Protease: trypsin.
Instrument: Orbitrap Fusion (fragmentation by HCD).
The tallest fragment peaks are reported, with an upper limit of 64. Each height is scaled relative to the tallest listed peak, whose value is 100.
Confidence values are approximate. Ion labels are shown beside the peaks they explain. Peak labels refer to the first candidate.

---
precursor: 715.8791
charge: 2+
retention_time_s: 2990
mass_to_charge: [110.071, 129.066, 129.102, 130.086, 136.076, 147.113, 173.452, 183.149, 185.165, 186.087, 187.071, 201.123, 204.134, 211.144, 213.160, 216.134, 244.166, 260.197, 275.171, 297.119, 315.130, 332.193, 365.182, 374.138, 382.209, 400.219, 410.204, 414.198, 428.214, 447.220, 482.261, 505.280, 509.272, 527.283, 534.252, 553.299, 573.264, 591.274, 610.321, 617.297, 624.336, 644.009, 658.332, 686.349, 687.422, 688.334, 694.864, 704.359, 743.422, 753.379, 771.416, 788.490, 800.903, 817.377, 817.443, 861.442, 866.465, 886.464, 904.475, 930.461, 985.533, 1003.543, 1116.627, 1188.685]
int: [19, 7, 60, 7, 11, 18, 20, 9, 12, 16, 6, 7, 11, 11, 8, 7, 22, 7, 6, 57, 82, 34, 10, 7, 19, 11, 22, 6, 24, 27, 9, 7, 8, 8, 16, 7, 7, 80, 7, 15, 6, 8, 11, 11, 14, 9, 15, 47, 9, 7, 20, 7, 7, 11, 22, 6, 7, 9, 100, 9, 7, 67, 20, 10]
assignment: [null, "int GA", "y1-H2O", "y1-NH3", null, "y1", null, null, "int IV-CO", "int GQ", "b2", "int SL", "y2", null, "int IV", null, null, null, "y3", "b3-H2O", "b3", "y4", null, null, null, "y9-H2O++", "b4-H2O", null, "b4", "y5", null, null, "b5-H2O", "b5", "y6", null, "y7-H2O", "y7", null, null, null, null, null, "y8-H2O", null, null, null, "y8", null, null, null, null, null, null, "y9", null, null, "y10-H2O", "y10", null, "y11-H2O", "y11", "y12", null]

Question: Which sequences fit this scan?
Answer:
#1 EGQIVSLIGSN(deam)GAGK 0.99